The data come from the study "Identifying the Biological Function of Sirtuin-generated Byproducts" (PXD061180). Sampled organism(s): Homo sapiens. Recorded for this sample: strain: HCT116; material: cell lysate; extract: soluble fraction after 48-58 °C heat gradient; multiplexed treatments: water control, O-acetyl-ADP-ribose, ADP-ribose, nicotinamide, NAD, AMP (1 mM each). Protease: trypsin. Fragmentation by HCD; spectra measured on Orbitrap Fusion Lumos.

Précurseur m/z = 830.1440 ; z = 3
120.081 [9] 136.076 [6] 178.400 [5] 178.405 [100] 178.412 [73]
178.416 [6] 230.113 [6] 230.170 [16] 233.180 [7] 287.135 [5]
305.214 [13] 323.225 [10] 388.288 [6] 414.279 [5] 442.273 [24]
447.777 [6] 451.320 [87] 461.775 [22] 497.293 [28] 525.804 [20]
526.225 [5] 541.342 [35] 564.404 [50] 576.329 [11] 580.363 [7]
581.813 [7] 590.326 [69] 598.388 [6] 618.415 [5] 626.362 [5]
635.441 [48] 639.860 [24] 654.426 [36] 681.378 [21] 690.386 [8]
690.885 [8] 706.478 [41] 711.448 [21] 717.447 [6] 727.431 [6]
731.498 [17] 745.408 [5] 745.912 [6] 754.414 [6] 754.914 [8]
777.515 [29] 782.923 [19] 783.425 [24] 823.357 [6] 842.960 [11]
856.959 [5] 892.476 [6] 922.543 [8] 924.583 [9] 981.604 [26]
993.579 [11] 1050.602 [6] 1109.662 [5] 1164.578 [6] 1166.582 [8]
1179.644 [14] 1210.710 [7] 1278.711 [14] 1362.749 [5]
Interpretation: [+304.2071]-HVLGPNAGEVTQGFAAALK[+304.2071] (99%)
Formula: C100[13C]14H184N26[15N]4O31; Calculated mass: 2487.4095 Da; Share of listed intensity explained: 70%; Backbone bonds with an ion: 17 of 18; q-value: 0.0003; Protein match: Thioredoxin reductase 1, cytoplasmic (TXNRD1, Q16881); Residues: 589-607; Taxon: Homo sapiens
Fragment assignments: {"imm(F)": 120.081, "int(TQ)": 230.113, "int(TQG)": 287.135, "tag ion": 305.214, "a1": 414.279, "b1": 442.273, "y1": 451.320, "b6++": 461.775, "b7++": 497.293, "b8++": 525.804, "b2": 541.342, "y2": 564.404, "b9-NH3++": 581.813, "b9++": 590.326, "y3-NH3": 618.415, "y3": 635.441, "b10++": 639.860, "b3": 654.426, "b11-H2O++": 681.378, "b11++": 690.386, "b11++ 13C": 690.885, "y4": 706.478, "b4": 711.448, "b12-H2O++": 745.408, "b12-H2O++ 13C": 745.912, "b12++": 754.414, "b12++ 13C": 754.914, "y5": 777.515, "b13++": 782.923, "b13++ 13C": 783.425, "b6": 922.543, "y6": 924.583, "y7": 981.604, "b7": 993.579, "b8": 1050.602, "y8": 1109.662, "b9": 1179.644, "y9": 1210.710, "b10": 1278.711}